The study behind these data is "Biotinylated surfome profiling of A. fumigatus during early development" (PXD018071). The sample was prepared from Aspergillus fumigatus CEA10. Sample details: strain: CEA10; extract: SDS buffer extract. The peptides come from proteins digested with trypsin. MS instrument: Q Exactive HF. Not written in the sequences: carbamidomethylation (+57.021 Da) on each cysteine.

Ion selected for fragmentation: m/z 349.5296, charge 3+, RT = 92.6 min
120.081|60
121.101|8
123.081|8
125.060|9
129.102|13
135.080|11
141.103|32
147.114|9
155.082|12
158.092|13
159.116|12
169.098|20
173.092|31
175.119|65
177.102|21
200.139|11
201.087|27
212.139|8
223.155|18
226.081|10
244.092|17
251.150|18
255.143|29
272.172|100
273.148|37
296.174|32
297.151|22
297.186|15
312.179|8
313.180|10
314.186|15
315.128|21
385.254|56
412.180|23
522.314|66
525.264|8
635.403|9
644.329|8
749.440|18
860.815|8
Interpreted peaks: 175.119 y1+ +R | 272.172 y2+ +P | 385.254 y3+ +I | 522.314 y4+ +H | 635.403 y5+ +I | 749.440 y6+ +N | 169.098 b2+ +PA | 412.180 b4+ +EN | 525.264 b5+ +I | 158.092 y1-NH3+ | 255.143 y2-NH3+ | 141.103 a2+ | 173.092 int AE-CO | 201.087 int AE | 223.155 int IH-CO | 226.081 int EN-H2O | 244.092 int EN | 251.150 int IH | 315.128 int AEN
First choice: PAENIHIPR
Probability: 0.99
Mods: none
Formula: C46H75N15O13
Precursor error: +0.1 ppm
Intensity explained: 63%
Source protein: Phosphoenolpyruvate carboxykinase (ATP) (KXV57_008174, A0A229XXV6)
Protein positions: 3-11
Stretches of unproven order: P1-A2